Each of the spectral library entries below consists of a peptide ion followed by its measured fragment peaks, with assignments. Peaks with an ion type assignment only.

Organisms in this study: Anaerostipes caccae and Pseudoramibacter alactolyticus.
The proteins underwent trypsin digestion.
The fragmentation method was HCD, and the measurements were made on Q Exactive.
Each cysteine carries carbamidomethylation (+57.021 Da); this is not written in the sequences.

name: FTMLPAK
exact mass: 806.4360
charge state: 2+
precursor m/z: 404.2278
70.066 | 23 "P immonium"; 74.061 | 6 "T immonium"; 84.081 | 17 "K-NH3 immonium"; 86.097 | 44 "L/I immonium"; 104.053 | 6 "M immonium"; 120.081 | 100 "F immonium"; 129.102 | 26 "y1-H2O"; 130.087 | 8 "y1-NH3"; 147.113 | 20 "y1"; 169.098 | 4 "PA internal";
218.151 | 6 "y2"; 221.129 | 21 "a2"; 231.113 | 3 "b2-H2O"; 233.094 | 3 "TM internal"; 249.124 | 5 "b2"; 315.203 | 52 "y3"; 428.285 | 7 "y4"; 559.326 | 10 "y5"; 660.374 | 7 "y6"
//
Confidence: 99%

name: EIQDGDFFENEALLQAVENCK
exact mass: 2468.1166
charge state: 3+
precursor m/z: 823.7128
201.124 | 40 "VE-CO internal"; 215.139 | 37 "a2"; 229.118 | 25 "VE internal"; 242.149 | 38 "IQ internal"; 244.093 | 62 "QD internal"; 300.158 | 21 "AVE internal"; 307.143 | 34 "y2"; 353.181 | 31 "b3-H2O"; 371.194 | 20 "b3"; 421.189 | 46 "y3";
532.226 | 24 "y4-H2O"; 550.224 | 78 "y4"; 640.260 | 34 "b6-H2O"; 649.299 | 61 "y5"; 720.335 | 100 "y6"; 805.329 | 30 "b7"; 830.378 | 31 "y7-H2O"; 831.368 | 61 "y7-NH3"; 848.389 | 81 "y7"; 961.471 | 80 "y8";
1074.565 | 35 "y9"; 1145.607 | 40 "y10"
//
Confidence: 99%

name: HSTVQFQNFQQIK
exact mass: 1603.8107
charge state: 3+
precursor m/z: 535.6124
120.081 | 100 "F immonium"; 129.103 | 40 "y1-H2O"; 130.086 | 16 "y1-NH3"; 147.113 | 20 "y1"; 161.092 | 13 "ST-CO internal"; 189.087 | 12 "ST internal"; 225.099 | 17 "b2"; 257.125 | 8 "QQ internal"; 276.135 | 13 "QF internal"; 308.135 | 10 "b3-H2O";
326.147 | 10 "b3"; 371.229 | 8 "y3-NH3"; 388.256 | 8 "y3"; 390.177 | 13 "FQN internal"; 407.205 | 18 "b4-H2O"; 425.215 | 40 "b4"; 499.291 | 10 "y4-NH3"; 516.317 | 9 "y4"; 553.273 | 61 "b5"; 663.385 | 18 "y5";
700.337 | 13 "b6"; 777.424 | 39 "y6"; 888.464 | 14 "y7-NH3"; 905.484 | 9 "y7"
//
Confidence: 99%